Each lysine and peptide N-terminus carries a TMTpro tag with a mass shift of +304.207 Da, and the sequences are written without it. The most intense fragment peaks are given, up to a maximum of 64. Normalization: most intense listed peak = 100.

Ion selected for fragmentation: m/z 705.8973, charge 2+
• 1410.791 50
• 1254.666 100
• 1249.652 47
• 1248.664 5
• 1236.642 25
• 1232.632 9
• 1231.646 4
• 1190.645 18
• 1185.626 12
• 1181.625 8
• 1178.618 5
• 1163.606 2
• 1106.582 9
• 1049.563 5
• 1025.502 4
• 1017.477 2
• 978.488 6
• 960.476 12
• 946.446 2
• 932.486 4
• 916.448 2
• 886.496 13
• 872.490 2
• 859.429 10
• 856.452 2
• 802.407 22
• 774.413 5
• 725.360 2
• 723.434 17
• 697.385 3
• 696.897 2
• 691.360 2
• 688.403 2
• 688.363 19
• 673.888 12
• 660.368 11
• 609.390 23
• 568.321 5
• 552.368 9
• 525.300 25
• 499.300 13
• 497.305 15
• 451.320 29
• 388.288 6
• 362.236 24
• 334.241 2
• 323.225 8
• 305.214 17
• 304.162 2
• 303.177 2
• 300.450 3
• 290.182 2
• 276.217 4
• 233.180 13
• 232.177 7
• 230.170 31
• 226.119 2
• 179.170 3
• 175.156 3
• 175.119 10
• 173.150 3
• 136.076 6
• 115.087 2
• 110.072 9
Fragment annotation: 451.320 -> y_1 +K, 552.368 -> y_2 +T, 609.390 -> y_3 +G, 723.434 -> y_4 +N, 886.496 -> y_5 +Y, 1049.563 -> y_6 +Y, 362.236 -> b_1 +G, 525.300 -> b_2 +Y, 688.363 -> b_3 +Y, 802.407 -> b_4 +N, 859.429 -> b_5 +G, 960.476 -> b_6 +T, 334.241 -> a_1, 497.305 -> a_2, 660.368 -> a_3, 774.413 -> a_4, 932.486 -> a_6, 696.897 -> precursor-H2O++, 697.385 -> precursor-NH3++, 1410.791 -> precursor, 136.076 -> imm(Y), 305.214 -> whole tag
Suggested sequence: GYYNGTK 99%
Molecular formula: C52[13C]14H101N11[15N]4O18
Error: +0.0 ppm
Intensity explained: 44%
Bond coverage: 6 of 6
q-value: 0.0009
Taxon: Homo sapiens

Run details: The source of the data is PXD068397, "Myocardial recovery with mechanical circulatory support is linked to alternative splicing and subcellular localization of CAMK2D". This sample is of Homo sapiens origin. The protease here was trypsin. The experiment used Q Exactive HF-X as its mass spectrometer. Note that fragments of known charge are reported as if singly charged.